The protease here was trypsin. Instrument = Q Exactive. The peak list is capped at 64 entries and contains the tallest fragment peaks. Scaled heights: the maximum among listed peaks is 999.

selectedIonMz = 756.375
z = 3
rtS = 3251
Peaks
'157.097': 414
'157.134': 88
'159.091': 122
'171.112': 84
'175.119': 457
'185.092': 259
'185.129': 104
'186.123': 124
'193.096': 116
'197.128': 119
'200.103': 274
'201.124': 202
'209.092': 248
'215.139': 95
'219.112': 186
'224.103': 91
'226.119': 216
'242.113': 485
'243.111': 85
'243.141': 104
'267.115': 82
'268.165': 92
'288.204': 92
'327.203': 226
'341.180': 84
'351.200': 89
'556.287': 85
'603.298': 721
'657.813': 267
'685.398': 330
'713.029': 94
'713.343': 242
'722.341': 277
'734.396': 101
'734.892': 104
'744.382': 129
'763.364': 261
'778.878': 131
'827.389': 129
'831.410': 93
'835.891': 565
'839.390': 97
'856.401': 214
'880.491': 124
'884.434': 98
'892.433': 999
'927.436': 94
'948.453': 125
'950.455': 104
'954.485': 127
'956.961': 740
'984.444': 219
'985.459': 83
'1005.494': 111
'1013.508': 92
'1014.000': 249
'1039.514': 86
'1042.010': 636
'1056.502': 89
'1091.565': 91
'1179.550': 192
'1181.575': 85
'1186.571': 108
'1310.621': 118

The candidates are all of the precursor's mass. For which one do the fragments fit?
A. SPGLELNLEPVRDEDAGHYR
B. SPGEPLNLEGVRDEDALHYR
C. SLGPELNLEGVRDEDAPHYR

A fits best. Count the b and y ions that match: 12 for A, 5 for B and 9 for C.

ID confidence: 0.99
Peak identities:
* 157.10 = a2
* 171.11 = int GL
* 175.12 = y1
* 185.09 = b2
* 197.13 = int PV
* 224.10 = b3-H2O
* 242.11 = b3
* 268.17 = int PGL
* 603.30 = y5
* 657.81 = y11^2+
* 722.34 = y12^2+
* 778.88 = y13^2+
* 827.39 = y14-NH3^2+
* 835.89 = y14^2+
* 892.43 = y15^2+
* 948.45 = y16-NH3^2+
* 956.96 = y16^2+
* 1013.51 = y17^2+
* 1042.01 = y18^2+